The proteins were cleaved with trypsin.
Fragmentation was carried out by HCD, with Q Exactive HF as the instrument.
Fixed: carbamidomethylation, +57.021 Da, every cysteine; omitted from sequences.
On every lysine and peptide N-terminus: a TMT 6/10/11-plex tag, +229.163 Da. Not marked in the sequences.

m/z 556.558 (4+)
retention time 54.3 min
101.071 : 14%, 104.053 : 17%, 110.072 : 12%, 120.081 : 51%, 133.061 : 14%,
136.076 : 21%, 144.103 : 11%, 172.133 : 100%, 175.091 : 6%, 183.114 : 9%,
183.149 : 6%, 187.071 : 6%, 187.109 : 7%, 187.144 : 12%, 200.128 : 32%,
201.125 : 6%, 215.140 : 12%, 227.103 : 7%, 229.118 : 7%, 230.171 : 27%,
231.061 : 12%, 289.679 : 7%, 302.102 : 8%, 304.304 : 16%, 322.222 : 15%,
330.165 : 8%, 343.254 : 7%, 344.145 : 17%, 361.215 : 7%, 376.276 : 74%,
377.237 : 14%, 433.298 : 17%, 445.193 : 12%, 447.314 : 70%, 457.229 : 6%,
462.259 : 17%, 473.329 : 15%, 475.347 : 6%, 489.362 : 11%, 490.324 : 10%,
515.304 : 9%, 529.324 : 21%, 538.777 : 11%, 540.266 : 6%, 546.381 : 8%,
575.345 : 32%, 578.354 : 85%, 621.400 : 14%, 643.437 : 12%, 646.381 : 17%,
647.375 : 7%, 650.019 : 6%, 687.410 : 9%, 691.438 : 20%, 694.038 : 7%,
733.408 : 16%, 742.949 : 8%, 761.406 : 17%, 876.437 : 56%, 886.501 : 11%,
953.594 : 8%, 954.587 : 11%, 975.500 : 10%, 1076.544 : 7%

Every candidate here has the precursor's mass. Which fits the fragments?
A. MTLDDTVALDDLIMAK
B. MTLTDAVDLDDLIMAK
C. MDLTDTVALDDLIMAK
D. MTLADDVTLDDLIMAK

MTLADDVTLDDLIMAK (D). Matching b and y ions: 9 for A, 9 for B, 7 for C and 13 for D.

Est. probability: 99%
Fragment annotation: y_3 = 578.35 | y_1 = 376.28 | y_2 = 447.31 | b_6 = 876.44 | b_3 = 575.35 | whole tag = 230.17 | y_4 = 691.44 | Imm-M = 104.05 | int. LDD = 344.15 | b_2 = 462.26 | b_4 = 646.38 | b_5 = 761.41 | a_5 = 733.41 | int. TLDD = 445.19 | b_7 = 975.50 | int. TLD = 330.17 | b_1 = 361.22 | y_3(2+) = 289.68 | b_8 = 1076.54 | int. LDDL = 457.23